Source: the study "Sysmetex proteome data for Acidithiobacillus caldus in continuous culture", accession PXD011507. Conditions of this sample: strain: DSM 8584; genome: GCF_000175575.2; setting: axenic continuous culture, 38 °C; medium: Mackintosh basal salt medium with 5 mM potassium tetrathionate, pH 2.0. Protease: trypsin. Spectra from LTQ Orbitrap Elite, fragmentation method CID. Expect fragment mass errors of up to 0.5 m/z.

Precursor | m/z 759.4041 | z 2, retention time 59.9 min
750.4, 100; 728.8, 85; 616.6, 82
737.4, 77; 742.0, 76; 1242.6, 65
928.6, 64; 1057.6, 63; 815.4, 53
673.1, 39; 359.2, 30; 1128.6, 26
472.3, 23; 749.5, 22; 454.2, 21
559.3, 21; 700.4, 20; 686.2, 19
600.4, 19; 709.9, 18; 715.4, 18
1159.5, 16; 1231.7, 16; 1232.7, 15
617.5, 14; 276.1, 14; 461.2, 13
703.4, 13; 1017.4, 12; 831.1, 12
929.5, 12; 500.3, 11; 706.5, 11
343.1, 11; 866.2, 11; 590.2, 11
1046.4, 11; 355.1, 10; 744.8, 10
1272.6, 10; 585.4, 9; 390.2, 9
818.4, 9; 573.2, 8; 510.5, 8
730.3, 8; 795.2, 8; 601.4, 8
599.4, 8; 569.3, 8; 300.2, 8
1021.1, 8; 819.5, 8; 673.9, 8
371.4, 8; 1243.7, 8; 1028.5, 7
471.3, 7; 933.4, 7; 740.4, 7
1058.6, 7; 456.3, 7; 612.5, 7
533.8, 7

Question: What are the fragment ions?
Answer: y3 +IAR at 359.2; y4 +I at 472.3; y5 +L at 585.4; y6 +D at 700.4; y7 +D at 815.4; y8 +L at 928.6; y9 +E at 1057.6; y10 +A at 1128.6; y11 +N at 1242.6; b2 +FQ at 276.1; b3 +N at 390.2; b4 +A at 461.2; b5 +E at 590.2; b6 +L at 703.4; b7 +D at 818.4; b8 +D at 933.4; b9 +L at 1046.4; b10 +I at 1159.5; b11 +I at 1272.6; b5-17 at 573.2; b9-18 at 1028.5; prec-18^2 at 750.4; y8 M+1 at 929.5; y9 M+1 at 1058.6; y11 M+1 at 1243.7

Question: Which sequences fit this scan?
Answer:
#1 FQNAELDDLIIAR	0.99

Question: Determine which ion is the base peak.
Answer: Assignment for m/z 750.4: prec-18^2, i.e. the whole peptide after loss of water.

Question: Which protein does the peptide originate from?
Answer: GlutamylGlutaminyl-tRNA synthetase (BAE30_15660, A0A1E7YRR3), residues 161 to 173; the same sequence is also encoded elsewhere (other genes: 1).